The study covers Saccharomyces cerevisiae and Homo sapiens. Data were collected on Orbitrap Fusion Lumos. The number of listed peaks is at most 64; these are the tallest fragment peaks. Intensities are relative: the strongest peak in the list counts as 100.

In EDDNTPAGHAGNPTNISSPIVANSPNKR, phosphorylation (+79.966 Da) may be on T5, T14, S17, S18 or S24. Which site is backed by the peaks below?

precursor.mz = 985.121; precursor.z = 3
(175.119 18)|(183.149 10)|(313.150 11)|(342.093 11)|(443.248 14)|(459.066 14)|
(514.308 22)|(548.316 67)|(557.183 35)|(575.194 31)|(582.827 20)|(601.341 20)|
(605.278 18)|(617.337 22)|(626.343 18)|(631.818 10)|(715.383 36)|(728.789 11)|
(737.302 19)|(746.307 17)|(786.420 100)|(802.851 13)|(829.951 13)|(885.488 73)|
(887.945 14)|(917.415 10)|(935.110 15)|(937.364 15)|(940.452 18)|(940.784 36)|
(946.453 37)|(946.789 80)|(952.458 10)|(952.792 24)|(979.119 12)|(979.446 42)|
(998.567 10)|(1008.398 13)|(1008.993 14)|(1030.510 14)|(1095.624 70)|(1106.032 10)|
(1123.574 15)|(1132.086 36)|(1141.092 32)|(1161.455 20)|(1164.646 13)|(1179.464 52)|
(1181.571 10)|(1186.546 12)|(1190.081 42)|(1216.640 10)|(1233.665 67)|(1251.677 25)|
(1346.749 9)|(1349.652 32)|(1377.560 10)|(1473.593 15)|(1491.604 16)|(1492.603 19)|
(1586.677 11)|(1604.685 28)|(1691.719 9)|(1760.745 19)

S18 accounts for y11++ at 631.818 and b17+ at 1691.719, which S17 cannot do. When tested against b15++ at 746.307, y12+ at 1349.652 and b16+ at 1604.685, the placement at S18 holds and the placement at T14 does not. Putting the modification on S18 matches y7+ at 786.420, y8+ at 885.488 and y10+ at 1095.624; putting it on S24 does not. With the modification at S18, the peptide reads EDDNTPAGHAGNPTNISS(ph)PIVANSPNKR.

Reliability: 99%
What each peak is: y1+ = 175.119, y4+ = 514.308, y5+ = 601.341, y6+ = 715.383, y7+ = 786.420, y8+ = 885.488, y8++ = 443.248, y9+ = 998.567, y10+ = 1095.624, y10++ = 548.316, y11++ = 631.818, y12+ = 1349.652, y16++ = 887.945, y19++ = 1008.993, y21++ = 1106.032, y23++ = 1190.081, b5+ = 575.194, b9+ = 937.364, b10+ = 1008.398, b12+ = 1179.464, b14+ = 1377.560, b15+ = 1491.604, b15++ = 746.307, b16+ = 1604.685, b16++ = 802.851, b17+ = 1691.719, y11-H3PO4+ = 1164.646, y11-H3PO4++ = 582.827, y12-H3PO4+ = 1251.677, y12-H3PO4++ = 626.343, y23-H3PO4++ = 1141.092, y23-NH3++ = 1181.571, b3-H2O+ = 342.093, b5-H2O+ = 557.183, b12-H2O+ = 1161.455, b15-H2O+ = 1473.593, b15-H2O++ = 737.302, b16-H2O+ = 1586.677, b18-H3PO4+ = 1760.745, prec-H3PO4+++ = 952.458, prec-H2O+++ = 979.119, prec-NH3+++ = 979.446, NTP internal = 313.150, prec-H3PO4+++ isotope = 952.792, b15+ isotope = 1492.603